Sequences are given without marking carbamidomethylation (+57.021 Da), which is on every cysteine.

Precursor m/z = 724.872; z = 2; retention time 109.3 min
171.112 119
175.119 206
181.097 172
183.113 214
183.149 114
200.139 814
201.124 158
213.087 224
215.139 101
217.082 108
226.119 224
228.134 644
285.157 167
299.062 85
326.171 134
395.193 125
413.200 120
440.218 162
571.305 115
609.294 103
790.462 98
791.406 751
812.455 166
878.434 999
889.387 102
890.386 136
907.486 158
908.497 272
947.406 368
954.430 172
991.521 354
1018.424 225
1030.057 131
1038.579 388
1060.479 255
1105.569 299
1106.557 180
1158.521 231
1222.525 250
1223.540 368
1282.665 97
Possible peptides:
  ETLNLSPENLYR (prob. 90%)
Modifications: none | Elemental formula: C63H101N17O22 | Theoretical neutral mass: 1447.7307 Da | Share of listed intensity explained: 32% | Bond coverage: 5 of 11 | Protein's organism: Aquifex aeolicus | Order not shown by the fragments: E1-L3, P7-Y11
Matched peaks: 175.119 y1; 213.087 b2-H2O; 326.171 b3-H2O; 440.218 b4-H2O; 571.305 b5; 791.406 y6; 878.434 y7; 991.521 y8; 1105.569 y9

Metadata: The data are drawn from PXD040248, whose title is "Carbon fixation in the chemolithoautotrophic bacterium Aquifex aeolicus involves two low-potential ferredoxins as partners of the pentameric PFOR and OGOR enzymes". Biological source: Aquifex aeolicus. Sample conditions: strain: VF5; material: cells; medium: SME mineral medium with H2/CO2 and thiosulfate; time: late exponential phase; extract: soluble fraction. The digesting enzyme was trypsin. Data were collected with HCD fragmentation on Q Exactive.